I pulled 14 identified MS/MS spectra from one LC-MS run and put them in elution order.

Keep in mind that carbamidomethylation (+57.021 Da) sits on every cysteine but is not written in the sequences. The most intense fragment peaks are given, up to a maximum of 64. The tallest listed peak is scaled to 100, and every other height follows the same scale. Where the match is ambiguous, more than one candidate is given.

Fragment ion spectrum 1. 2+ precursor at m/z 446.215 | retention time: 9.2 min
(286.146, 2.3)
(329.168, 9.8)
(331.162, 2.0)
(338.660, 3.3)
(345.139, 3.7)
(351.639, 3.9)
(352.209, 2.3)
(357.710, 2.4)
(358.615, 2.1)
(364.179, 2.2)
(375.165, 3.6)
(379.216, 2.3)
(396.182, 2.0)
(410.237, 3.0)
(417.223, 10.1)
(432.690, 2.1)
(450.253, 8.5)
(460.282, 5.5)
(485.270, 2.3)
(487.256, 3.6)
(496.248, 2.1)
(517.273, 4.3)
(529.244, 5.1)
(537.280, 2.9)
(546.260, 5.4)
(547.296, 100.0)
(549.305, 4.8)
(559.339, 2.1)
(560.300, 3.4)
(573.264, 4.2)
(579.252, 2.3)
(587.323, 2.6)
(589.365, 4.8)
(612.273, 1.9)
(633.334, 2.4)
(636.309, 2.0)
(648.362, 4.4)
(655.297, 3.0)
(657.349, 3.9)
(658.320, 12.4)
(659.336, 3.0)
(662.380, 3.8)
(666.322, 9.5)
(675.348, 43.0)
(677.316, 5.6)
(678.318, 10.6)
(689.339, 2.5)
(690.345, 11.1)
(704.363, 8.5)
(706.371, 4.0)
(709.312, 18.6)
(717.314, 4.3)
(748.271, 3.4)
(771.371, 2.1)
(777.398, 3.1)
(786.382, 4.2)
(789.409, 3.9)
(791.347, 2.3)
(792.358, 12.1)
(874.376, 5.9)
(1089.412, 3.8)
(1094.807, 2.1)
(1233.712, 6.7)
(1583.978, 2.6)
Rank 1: SEQPFQR - good, 90%
Modified residues: none; Calculated monoisotopic mass: 890.4246 Da; Explained intensity: 42%; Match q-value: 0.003; Residues whose order the peaks leave open: S1-E2, F5-Q6
What each peak is: y2-NH3 = 286.146, b3 = 345.139, y3 = 450.253, y4 = 547.296, y5-NH3 = 658.320, y5 = 675.348, b6 = 717.314, y6-H2O = 786.382

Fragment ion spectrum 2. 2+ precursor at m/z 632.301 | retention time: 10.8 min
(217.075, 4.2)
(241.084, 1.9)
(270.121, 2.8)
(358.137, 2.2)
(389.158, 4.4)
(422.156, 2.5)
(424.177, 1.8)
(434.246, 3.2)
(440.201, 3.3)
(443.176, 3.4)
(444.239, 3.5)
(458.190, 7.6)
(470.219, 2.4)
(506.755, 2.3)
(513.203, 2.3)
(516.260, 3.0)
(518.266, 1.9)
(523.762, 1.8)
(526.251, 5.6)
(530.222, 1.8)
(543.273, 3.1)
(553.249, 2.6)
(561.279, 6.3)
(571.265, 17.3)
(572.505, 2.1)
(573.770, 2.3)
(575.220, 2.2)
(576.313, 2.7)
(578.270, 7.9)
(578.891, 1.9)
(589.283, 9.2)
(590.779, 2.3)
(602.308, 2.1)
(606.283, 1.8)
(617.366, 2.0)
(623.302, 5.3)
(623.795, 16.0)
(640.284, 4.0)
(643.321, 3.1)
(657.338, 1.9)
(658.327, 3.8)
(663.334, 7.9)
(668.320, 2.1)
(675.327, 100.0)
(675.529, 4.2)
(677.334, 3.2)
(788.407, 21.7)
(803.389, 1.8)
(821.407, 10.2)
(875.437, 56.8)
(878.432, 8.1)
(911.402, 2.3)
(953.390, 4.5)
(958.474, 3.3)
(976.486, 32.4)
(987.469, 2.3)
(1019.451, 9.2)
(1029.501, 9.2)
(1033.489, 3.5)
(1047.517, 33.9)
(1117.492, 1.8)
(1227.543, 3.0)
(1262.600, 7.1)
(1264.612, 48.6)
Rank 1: SEATSLPQDTSK - firm, 99%
Modified residues: none; Calculated monoisotopic mass: 1262.5990 Da; Explained intensity: 63%; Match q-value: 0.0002; Residues whose order the peaks leave open: S1-E2, Q8-S11
What each peak is: b4 = 389.158, b5-H2O = 458.190, a6 = 561.279, b6-H2O = 571.265, y5 = 578.270, b6 = 589.283, parent-H2O 2+ = 623.302, parent-NH3 2+ = 623.795, b7-H2O = 668.320, y6 = 675.327, y7 = 788.407, y8 = 875.437, b9-H2O = 911.402, y9-H2O = 958.474, y9 = 976.486, y10-H2O = 1029.501, y10 = 1047.517, b11 = 1117.492

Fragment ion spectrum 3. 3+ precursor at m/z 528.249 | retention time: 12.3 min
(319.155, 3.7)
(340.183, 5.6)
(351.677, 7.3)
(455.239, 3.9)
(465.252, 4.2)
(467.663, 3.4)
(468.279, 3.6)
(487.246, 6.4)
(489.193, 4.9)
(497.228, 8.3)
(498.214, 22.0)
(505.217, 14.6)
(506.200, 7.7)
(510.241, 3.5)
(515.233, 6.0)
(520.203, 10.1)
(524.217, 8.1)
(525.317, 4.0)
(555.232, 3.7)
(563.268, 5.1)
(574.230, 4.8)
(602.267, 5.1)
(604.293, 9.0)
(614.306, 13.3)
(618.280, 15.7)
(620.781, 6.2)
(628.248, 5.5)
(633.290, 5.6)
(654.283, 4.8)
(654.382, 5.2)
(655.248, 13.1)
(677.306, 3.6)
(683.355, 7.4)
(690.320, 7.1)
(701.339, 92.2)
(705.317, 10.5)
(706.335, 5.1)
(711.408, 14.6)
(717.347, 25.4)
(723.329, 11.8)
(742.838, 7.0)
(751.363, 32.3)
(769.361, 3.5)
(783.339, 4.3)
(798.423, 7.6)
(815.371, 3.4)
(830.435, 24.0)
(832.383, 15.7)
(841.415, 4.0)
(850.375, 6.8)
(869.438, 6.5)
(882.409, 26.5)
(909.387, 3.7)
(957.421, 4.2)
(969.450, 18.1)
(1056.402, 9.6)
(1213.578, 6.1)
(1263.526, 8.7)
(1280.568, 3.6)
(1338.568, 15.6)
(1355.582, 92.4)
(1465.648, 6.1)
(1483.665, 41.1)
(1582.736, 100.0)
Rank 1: VKDDGVHMPVGEDGK - firm, 99%
Modified residues: none; Calculated monoisotopic mass: 1581.7457 Da; Explained intensity: 64%; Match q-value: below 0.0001; Residues whose order the peaks leave open: G11-E12, G14-K15
What each peak is: y3 = 319.155, a5 = 487.246, b5-H2O = 497.228, b5-NH3 = 498.214, y5 = 505.217, b5 = 515.233, y11 2+ = 563.268, y6 = 604.293, b6 = 614.306, y12 2+ = 620.781, b13 2+ = 690.320, y7 = 701.339, b7 = 751.363, y8-NH3 = 815.371, y8 = 832.383, b8 = 882.409, y9 = 969.450, y13-NH3 = 1338.568, y13 = 1355.582, y14-H2O = 1465.648, y14 = 1483.665, parent = 1582.736

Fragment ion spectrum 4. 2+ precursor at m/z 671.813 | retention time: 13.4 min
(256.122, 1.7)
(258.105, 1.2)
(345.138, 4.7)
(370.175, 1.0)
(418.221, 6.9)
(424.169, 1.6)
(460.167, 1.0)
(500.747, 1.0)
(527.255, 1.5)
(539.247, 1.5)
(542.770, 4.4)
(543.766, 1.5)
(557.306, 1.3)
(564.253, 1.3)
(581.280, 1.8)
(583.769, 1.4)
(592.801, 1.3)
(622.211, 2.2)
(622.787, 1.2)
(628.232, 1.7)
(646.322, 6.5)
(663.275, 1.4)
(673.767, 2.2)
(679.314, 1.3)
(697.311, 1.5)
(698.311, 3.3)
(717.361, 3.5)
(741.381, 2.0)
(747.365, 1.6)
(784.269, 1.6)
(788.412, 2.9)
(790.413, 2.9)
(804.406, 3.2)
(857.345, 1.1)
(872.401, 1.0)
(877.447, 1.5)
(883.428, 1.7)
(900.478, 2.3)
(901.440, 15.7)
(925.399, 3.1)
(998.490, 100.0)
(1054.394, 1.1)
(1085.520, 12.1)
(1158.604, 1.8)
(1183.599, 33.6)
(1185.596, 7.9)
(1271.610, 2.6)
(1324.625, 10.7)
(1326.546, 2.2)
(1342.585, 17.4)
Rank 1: GEASPPSAPMPSSK - firm, 99%
Modified residues: none; Calculated monoisotopic mass: 1341.6235 Da; Explained intensity: 56%; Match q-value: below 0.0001; Residues whose order the peaks leave open: G1-A3, P9-M10, P11-K14
What each peak is: b3 = 258.105, b4 = 345.138, y4 = 418.221, b6 = 539.247, y6 = 646.322, b8-H2O = 679.314, b8 = 697.311, y7 = 717.361, y8 = 804.406, y9-H2O = 883.428, y9 = 901.440, b10 = 925.399, y10 = 998.490, y11 = 1085.520

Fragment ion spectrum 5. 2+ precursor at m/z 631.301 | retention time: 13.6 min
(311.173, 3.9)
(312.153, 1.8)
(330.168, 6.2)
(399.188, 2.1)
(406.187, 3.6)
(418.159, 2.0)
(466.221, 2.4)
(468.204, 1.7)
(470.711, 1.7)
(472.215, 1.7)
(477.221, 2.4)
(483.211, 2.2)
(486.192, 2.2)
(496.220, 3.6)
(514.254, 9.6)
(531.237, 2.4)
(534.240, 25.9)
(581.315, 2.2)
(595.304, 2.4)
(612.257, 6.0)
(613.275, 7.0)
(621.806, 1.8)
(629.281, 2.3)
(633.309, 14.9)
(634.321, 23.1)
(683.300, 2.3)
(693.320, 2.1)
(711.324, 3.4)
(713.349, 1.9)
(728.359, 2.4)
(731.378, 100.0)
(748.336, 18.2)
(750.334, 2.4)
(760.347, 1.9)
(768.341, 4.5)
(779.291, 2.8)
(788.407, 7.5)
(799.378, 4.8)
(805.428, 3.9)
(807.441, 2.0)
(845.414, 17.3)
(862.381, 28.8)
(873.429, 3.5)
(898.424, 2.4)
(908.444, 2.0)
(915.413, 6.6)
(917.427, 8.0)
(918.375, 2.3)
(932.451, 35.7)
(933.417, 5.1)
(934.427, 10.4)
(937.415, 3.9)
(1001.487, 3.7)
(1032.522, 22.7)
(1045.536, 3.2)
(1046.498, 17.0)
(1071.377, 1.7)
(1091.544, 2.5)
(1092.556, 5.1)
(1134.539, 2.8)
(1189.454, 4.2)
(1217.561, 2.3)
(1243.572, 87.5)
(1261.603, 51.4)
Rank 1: QSLANDVGAACR - firm, 99%
Modified residues: only the fixed ones; Calculated monoisotopic mass: 1260.5881 Da; Explained intensity: 25%; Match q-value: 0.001; Residues whose order the peaks leave open: Q1-S2, A10-R12
What each peak is: b3-H2O = 311.173, b3-NH3 = 312.153, y3 = 406.187, y4 = 477.221, b5 = 514.254, y5 = 534.240, b6-NH3 = 612.257, b6 = 629.281, y6 = 633.309, b7-NH3 = 711.324, b7 = 728.359, y7 = 748.336, b8-NH3 = 768.341, y8 = 862.381, y9-H2O = 915.413, y9 = 933.417, y10 = 1046.498
Probably co-isolated: SEISNPPAYGAR, charge 2, m/z 631.31; its peaks: b5 = 531.237, y7 = 731.378, y9 = 932.451, y10 = 1045.536

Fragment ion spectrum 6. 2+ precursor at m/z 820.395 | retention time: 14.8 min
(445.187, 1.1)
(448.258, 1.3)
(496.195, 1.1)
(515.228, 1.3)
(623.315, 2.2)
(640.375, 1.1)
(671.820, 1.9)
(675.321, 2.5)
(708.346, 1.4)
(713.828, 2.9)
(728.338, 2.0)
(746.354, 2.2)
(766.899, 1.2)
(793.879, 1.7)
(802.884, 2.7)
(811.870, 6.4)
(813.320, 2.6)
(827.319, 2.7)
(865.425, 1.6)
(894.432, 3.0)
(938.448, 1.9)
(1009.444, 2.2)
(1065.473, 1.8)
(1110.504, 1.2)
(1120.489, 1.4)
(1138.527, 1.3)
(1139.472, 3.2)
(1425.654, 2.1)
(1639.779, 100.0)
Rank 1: TLSTVEDPSSHDVPR - good, 90%
Modified residues: none; Calculated monoisotopic mass: 1638.7849 Da; Explained intensity: 72%; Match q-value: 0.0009; Residues whose order the peaks leave open: T1-L2, S3-V5, E6-D7, P8-S10, H11-R15
What each peak is: y5 = 623.315, b7-H2O = 728.338, b7 = 746.354, y8 = 894.432, y10-H2O = 1120.489, y10 = 1138.527, y13 = 1425.654, parent = 1639.779

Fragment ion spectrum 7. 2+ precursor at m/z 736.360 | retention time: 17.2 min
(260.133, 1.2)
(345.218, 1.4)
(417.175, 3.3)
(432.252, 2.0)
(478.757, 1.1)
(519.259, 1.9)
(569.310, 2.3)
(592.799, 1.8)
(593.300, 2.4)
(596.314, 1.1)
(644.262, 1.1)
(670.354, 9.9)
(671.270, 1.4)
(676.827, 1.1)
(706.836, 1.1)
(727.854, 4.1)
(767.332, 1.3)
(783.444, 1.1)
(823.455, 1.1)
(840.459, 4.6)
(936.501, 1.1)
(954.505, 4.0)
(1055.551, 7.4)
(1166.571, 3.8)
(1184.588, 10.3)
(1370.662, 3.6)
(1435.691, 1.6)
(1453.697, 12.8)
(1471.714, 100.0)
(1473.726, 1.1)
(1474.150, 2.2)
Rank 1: TWETNGITHSGLR - firm, 99%
Modified residues: none; Calculated monoisotopic mass: 1470.7215 Da; Explained intensity: 86%; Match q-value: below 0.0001; Residues whose order the peaks leave open: G11-R13
What each peak is: a2 = 260.133, y3 = 345.218, b3 = 417.175, y4 = 432.252, y5 = 569.310, y11 2+ = 592.799, y11 2+ 13C = 593.300, y6 = 670.354, b6-H2O = 671.270, y12-H2O 2+ = 676.827, parent-NH3 2+ = 727.854, y7 = 783.444, y8 = 840.459, y9-H2O = 936.501, y9 = 954.505, y10 = 1055.551, y11-H2O = 1166.571, y11 = 1184.588, y12 = 1370.662, parent = 1471.714

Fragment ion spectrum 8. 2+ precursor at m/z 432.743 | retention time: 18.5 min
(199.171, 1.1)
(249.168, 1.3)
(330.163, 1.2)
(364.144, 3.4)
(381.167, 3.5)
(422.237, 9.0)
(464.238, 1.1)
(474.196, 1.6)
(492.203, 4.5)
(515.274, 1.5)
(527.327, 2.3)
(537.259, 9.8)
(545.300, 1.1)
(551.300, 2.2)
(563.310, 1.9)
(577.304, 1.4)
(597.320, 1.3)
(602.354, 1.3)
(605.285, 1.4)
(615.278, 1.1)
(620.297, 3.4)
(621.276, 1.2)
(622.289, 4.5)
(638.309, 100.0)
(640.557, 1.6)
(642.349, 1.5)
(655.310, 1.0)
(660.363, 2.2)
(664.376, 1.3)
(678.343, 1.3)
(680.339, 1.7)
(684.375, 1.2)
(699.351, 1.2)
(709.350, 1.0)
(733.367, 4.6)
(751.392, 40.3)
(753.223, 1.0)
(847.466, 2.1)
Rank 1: LITDFQK - good, 95%
Modified residues: none; Calculated monoisotopic mass: 863.4753 Da; Explained intensity: 74%; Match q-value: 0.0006; Residues whose order the peaks leave open: F5-K7
What each peak is: internal ITD = 330.163, y3 = 422.237, y4 = 537.259, y5-H2O = 620.297, y5-NH3 = 621.276, y5 = 638.309, y6 = 751.392

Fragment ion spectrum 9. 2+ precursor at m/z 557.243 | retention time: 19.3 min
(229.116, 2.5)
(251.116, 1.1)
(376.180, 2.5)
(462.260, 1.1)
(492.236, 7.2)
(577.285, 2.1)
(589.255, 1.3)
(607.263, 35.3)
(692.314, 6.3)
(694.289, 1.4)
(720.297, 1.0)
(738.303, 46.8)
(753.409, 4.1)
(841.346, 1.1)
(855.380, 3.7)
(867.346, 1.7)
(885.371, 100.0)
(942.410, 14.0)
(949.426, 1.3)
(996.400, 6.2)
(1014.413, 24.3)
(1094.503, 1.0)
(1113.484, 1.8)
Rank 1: VEFMDDTTR - firm, 99%
Modified residues: none; Calculated monoisotopic mass: 1112.4808 Da; Explained intensity: 85%; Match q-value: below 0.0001; Residues whose order the peaks leave open: D6-R9
What each peak is: b2 = 229.116, b3 = 376.180, y4 = 492.236, y5-H2O = 589.255, y5 = 607.263, y6-H2O = 720.297, y6 = 738.303, y7 = 885.371, y8-H2O = 996.400, y8 = 1014.413, parent = 1113.484

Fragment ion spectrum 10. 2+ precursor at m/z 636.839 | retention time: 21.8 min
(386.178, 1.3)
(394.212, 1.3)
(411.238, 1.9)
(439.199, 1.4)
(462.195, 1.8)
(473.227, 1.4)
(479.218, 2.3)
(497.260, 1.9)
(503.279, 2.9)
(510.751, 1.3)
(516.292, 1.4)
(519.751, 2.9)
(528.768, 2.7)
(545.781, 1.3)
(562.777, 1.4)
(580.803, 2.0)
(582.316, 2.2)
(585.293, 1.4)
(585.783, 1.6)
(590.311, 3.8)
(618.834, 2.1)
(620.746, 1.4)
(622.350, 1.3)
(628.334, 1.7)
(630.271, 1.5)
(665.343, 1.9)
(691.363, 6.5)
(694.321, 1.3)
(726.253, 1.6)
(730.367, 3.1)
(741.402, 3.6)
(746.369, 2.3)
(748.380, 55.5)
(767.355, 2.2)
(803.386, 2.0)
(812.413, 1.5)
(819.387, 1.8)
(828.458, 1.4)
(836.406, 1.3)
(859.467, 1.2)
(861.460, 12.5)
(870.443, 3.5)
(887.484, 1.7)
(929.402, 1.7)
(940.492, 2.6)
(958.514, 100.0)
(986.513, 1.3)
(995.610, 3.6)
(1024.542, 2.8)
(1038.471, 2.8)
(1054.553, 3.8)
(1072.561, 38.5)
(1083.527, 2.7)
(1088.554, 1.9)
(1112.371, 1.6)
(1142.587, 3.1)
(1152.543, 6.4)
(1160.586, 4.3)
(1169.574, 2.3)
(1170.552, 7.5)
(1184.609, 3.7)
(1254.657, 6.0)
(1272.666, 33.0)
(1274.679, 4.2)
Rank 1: LSNPIGTSAGLDK - firm, 99%
Modified residues: none; Calculated monoisotopic mass: 1271.6721 Da; Explained intensity: 69%; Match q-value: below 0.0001; Residues whose order the peaks leave open: L1-S2, A9-K13
What each peak is: b4-H2O = 394.212, y5 = 503.279, b6 = 582.316, y6 = 590.311, parent-NH3 2+ = 628.334, y7 = 691.363, y8-H2O = 730.367, y8 = 748.380, y9 = 861.460, y10-H2O = 940.492, y10 = 958.514, y11-H2O = 1054.553, y11 = 1072.561, parent = 1272.666

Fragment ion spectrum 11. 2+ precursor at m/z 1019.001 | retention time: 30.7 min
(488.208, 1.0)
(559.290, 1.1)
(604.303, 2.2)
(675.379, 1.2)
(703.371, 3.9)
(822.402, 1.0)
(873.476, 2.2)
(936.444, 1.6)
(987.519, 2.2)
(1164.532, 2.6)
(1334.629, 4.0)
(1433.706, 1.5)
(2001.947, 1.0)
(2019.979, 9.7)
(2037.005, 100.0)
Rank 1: FSGVNVVGLNNNNYQIER - good, 90%
Modified residues: none; Calculated monoisotopic mass: 2036.0076 Da; Explained intensity: 91%; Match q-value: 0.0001; Residues whose order the peaks leave open: F1-V6, G8-L9, N13-R18
What each peak is: b5-NH3 = 488.208, b6 = 604.303, a7 = 675.379, b7 = 703.371, y6 = 822.402, b9 = 873.476, y7 = 936.444, b10 = 987.519, y9 = 1164.532, y11 = 1334.629, y12 = 1433.706, parent = 2037.005

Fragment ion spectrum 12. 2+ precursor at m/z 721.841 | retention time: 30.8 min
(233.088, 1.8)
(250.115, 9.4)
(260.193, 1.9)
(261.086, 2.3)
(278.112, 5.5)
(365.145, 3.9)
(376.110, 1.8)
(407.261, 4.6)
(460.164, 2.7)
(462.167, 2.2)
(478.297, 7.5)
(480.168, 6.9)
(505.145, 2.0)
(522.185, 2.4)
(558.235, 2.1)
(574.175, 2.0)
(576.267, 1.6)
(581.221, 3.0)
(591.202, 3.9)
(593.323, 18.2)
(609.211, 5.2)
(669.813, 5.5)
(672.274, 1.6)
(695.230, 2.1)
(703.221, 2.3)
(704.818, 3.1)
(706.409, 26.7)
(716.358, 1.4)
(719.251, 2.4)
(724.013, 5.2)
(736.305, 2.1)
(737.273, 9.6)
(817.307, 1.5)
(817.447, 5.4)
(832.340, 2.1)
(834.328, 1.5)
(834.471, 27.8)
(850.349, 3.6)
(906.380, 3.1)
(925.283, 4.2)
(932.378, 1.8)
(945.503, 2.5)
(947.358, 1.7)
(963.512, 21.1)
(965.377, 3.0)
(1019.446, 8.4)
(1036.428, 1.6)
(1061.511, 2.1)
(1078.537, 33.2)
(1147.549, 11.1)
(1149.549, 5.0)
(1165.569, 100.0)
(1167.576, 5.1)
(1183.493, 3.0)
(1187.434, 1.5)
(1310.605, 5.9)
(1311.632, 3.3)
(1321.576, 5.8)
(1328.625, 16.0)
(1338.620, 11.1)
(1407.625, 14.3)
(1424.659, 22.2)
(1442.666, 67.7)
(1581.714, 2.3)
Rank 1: NYSDEQLDAFIK - firm, 99%
Modified residues: none; Calculated monoisotopic mass: 1441.6725 Da; Explained intensity: 77%; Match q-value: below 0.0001; Residues whose order the peaks leave open: I11-K12
What each peak is: a2 = 250.115, y2 = 260.193, b2-NH3 = 261.086, b2 = 278.112, b3 = 365.145, y3 = 407.261, internal SDEQ = 460.164, b4-H2O = 462.167, y4 = 478.297, b4 = 480.168, a5 = 581.221, b5-H2O = 591.202, y5 = 593.323, b5 = 609.211, y6 = 706.409, b6-H2O = 719.251, b6 = 737.273, y7-NH3 = 817.447, b7-H2O = 832.340, y7 = 834.471, b7 = 850.349, y8-H2O = 945.503, b8-H2O = 947.358, y8 = 963.512, b8 = 965.377, b9 = 1036.428, y9-NH3 = 1061.511, y9 = 1078.537, y10-H2O = 1147.549, y10 = 1165.569, b10 = 1183.493, y11-H2O = 1310.605, y11-NH3 = 1311.632, y11 = 1328.625, parent = 1442.666

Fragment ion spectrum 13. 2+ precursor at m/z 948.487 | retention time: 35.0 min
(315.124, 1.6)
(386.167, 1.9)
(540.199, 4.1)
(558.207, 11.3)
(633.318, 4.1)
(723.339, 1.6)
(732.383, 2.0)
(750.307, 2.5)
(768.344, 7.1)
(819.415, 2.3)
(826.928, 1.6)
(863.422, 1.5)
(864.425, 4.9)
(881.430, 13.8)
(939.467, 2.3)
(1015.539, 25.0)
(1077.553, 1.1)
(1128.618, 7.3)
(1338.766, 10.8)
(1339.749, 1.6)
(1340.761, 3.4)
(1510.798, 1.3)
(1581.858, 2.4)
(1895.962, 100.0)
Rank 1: ENAAGDPILPVSVSLEER - good, 90%
Modified residues: none; Calculated monoisotopic mass: 1894.9636 Da; Explained intensity: 93%; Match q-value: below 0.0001; Residues whose order the peaks leave open: E1-N2, G5-D6, P7-I8, P10-V11, S14-R18
What each peak is: b3 = 315.124, b4 = 386.167, b6-H2O = 540.199, b6 = 558.207, y5 = 633.318, y6 = 732.383, b8 = 768.344, y7 = 819.415, y16 2+ = 826.928, b9-H2O = 863.422, b9 = 881.430, parent-H2O 2+ = 939.467, y9 = 1015.539, b11 = 1077.553, y10 = 1128.618, y12 = 1338.766, y14 = 1510.798, y15 = 1581.858, parent = 1895.962

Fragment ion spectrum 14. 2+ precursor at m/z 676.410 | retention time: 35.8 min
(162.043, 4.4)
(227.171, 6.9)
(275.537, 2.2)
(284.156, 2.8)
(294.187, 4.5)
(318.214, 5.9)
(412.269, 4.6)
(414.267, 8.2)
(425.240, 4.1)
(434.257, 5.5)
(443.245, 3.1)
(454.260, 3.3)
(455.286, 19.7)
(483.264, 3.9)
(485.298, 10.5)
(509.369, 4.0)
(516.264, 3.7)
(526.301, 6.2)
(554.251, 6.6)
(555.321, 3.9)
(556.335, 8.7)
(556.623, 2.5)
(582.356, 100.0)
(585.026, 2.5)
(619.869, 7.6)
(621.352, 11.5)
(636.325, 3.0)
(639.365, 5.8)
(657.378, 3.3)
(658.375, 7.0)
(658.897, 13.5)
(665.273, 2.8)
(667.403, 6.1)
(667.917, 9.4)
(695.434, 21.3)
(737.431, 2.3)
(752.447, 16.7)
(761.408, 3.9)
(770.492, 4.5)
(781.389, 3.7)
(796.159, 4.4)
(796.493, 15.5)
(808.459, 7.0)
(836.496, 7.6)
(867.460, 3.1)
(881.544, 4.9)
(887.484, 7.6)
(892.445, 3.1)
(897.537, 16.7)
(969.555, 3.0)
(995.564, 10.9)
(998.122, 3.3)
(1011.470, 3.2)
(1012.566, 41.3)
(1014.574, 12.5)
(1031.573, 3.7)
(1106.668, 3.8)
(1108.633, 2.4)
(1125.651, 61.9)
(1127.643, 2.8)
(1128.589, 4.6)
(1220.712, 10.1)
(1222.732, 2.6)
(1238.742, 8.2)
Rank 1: LLIDTTIPAPLGK - firm, 99%
Modified residues: none; Calculated monoisotopic mass: 1350.8123 Da; Explained intensity: 61%; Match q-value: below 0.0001; Residues whose order the peaks leave open: P8-A9, P10-K13
What each peak is: b2 = 227.171, y4 = 414.267, internal LIDT = 443.245, b4 = 455.286, b5 = 556.335, y6 = 582.356, y12 2+ = 619.869, b6-H2O = 639.365, b6 = 657.378, parent-H2O 2+ = 667.403, y7 = 695.434, b7-H2O = 752.447, y8 = 796.493, y9 = 897.537, y10 = 1012.566, y11-NH3 = 1108.633, y11 = 1125.651, y12-H2O = 1220.712, y12 = 1238.742

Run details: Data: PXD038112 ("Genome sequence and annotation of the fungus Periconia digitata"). This one is from Periconia digitata. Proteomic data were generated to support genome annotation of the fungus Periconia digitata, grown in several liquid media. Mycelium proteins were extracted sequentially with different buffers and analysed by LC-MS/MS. Experimental condition: strain: Y3 (CNCM I-4278); material: mycelium. The protein sample was treated with trypsin for digestion. Analysis was carried out on timsTOF Pro.